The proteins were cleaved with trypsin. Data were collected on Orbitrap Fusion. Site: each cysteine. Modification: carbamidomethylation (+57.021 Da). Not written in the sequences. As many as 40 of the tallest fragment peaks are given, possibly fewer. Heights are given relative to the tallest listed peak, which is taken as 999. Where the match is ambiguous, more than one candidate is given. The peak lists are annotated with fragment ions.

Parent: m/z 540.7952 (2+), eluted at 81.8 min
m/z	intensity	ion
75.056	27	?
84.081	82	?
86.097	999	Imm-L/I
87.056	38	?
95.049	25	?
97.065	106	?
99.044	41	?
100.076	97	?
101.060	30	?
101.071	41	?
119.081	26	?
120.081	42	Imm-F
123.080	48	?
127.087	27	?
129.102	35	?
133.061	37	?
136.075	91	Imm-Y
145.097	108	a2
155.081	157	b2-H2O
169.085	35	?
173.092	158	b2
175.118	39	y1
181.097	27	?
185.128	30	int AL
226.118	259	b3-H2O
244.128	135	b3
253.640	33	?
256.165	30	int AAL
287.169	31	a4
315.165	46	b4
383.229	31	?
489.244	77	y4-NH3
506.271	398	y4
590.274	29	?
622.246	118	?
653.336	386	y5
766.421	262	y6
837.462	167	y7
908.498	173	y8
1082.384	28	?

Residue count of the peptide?
Its length is 10 residues.

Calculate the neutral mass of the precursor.
M = (m/z − 1.00728) × 2 = 1079.576 Da.

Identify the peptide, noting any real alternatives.
ATAALFPAYR [very high, 99%]

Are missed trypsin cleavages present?
None.